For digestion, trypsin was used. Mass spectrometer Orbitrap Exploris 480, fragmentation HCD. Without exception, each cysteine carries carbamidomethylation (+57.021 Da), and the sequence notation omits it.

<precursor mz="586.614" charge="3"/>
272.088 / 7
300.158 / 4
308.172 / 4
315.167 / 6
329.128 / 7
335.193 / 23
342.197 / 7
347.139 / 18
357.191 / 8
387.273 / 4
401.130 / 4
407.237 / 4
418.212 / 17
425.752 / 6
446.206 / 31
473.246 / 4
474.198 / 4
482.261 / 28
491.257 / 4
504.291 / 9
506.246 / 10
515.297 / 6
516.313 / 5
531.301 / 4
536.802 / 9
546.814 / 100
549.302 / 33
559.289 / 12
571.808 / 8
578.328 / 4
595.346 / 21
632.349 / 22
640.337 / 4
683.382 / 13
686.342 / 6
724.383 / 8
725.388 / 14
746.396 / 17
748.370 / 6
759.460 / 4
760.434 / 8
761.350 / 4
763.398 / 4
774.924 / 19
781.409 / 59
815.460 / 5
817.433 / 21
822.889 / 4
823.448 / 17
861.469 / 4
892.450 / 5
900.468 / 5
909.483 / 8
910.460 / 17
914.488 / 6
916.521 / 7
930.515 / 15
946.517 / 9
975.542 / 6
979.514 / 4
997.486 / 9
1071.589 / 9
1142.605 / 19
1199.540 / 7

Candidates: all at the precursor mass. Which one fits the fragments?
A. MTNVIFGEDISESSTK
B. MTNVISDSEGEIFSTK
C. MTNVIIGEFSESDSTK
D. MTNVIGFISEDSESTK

B: MTNVISDSEGEIFSTK.

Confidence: 0.99
Peak annotations: [(335.193, "y3+"), (482.261, "y4+"), (595.346, "y5+"), (724.383, "y6+"), (781.409, "y7+"), (910.460, "y8+"), (997.486, "y9+"), (1199.540, "y11+"), (347.139, "b3+"), (446.206, "b4+"), (559.289, "b5+"), (761.350, "b7+"), (763.398, "y7-H2O+"), (892.450, "y8-H2O+"), (329.128, "b3-H2O+"), (418.212, "a4+"), (300.158, "int. GEI"), (315.167, "int. TNV")]